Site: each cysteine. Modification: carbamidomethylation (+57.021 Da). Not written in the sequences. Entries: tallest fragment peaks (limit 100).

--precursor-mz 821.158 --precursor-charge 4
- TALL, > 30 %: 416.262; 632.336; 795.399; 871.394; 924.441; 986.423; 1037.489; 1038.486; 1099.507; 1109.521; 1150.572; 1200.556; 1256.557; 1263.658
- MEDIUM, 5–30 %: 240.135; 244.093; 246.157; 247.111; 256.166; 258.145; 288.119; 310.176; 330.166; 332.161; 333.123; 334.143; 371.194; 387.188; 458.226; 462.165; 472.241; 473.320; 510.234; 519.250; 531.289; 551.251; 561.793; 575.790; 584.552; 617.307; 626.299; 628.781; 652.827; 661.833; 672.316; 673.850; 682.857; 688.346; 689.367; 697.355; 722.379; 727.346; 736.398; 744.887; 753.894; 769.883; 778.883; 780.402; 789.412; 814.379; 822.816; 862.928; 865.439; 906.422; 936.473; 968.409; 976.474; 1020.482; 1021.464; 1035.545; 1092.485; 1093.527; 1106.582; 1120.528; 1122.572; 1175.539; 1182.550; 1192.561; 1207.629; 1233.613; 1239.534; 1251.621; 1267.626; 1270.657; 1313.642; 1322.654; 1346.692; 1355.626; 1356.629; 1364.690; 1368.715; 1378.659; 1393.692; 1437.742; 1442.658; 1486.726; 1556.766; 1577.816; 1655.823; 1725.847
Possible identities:
1. AIADTGLDVLVHATEAYVSVM(+15.99)ANEYTDGLAR (very high)
Formula: C142H225N37O50S | Matched intensity: 42% | Backbone bonds with an ion: 17 of 30 | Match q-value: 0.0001 | Order taken from the database: A1-A3, G6-T14, Y17-V18, G28-L29, A30-R31
Assignments:
  246.157 y2
  256.166 b3
  288.119 ADT internal
  333.123 M(+15.99)AN internal
  334.143 SVM(+15.99) internal
  371.194 b4
  387.188 DTGL internal
  416.262 y4
  462.165 M(+15.99)ANE internal
  472.241 b5
  531.289 y5
  628.781 y11(2+)
  632.336 y6
  689.367 b14(2+)
  744.887 b15-18(2+)
  753.894 b15(2+)
  780.402 b16-18(2+)
  789.412 b16(2+)
  795.399 y7
  924.441 y8
  1020.482 y9-18
  1021.464 y9-17
  1038.486 y9
  1109.521 y10
  1122.572 b22(2+)
  1192.561 y11-64
  1239.534 y11-17
  1256.557 y11
  1355.626 y12
  1356.629 y12 isotope
  1378.659 y13-64
  1442.658 y13
  1577.816 b16

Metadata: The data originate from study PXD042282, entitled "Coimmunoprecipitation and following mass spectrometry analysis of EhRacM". Species sampled: Entamoeba histolytica HM-1:IMSS. The sample: strain: HM-1:IMSS; material: trophozoites; genotype: empty vector (pEhEx-HA mock); treatment: DSP crosslinking; medium: BIS medium; extract: anti-HA co-immunoprecipitation eluate. Proteolytic enzyme: trypsin. Spectrometer: Orbitrap Fusion Lumos.